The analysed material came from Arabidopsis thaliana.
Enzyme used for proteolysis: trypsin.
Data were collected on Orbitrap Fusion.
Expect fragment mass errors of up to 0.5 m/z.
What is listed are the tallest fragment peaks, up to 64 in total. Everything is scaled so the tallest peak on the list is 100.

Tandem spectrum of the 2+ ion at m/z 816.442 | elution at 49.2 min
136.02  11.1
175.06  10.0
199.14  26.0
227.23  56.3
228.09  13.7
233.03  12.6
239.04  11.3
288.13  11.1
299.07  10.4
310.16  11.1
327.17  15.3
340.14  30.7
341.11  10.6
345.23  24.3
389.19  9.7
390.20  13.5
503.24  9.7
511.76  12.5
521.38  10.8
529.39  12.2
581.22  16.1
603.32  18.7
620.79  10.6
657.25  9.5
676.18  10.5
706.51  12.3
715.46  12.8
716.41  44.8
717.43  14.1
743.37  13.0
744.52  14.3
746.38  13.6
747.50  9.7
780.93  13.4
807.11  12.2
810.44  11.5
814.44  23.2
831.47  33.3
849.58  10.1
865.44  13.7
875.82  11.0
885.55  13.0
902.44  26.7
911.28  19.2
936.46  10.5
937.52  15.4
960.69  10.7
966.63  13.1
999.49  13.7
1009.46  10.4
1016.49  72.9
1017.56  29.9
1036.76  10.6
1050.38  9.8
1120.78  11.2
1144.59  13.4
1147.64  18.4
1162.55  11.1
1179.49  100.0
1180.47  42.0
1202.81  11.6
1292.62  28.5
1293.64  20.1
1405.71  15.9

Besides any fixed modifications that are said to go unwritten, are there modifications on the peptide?
No, none.

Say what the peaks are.
175.06 -> y1 | 603.32 -> y5 | 716.41 -> y6 | 831.47 -> y7 | 902.44 -> y8 | 1016.49 -> y9 | 1179.49 -> y10 | 1292.62 -> y11 | 1405.71 -> y12 | 227.23 -> b2 | 340.14 -> b3 | 999.49 -> y9-NH3 | 1162.55 -> y10-NH3 | 199.14 -> a2 | 136.02 -> imm. Y | 717.43 -> y6 iso1 | 1017.56 -> y9 iso1 | 1180.47 -> y10 iso1 | 1293.64 -> y11 iso1

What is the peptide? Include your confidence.
LLLLYNADINAQDR
Probability correct: 99%

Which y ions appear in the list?
y1, y5, y6, y7, y8, y9, y10, y11 and y12.

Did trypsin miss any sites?
No, none.

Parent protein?
Ankyrin repeat domain-containing protein, chloroplastic (AKRP, Q05753), residues 344 to 357; the same sequence is also encoded elsewhere (other genes: 3).

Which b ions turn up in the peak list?
b2 and b3.